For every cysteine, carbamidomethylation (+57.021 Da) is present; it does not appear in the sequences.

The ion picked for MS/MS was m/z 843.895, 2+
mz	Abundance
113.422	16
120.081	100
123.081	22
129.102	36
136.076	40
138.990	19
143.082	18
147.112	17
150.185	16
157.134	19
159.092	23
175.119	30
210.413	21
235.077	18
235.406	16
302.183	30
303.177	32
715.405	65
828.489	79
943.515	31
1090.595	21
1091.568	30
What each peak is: [(175.119, "y1 +R"), (303.177, "y3 +GA"), (715.405, "y7"), (828.489, "y8 +I"), (943.515, "y9 +D"), (1090.595, "y10 +F"), (235.077, "b2 +SM[Oxidation]"), (120.081, "immonium F")]
Candidate: SM[Oxidation]GSAM[Oxidation]FDIGELLGAR (confidence 0.90)
Calculated mass: 1685.7753 Da
Bonds covered: 7 of 15
Taxon: Phaeodactylum tricornutum
Order not fixed by the main ion series: S1-M2, G3-M6, G10-L13, G14-A15

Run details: This one is from Phaeodactylum tricornutum. The protease here was trypsin. The fragmentation method was HCD, and the measurements were made on Q Exactive HF.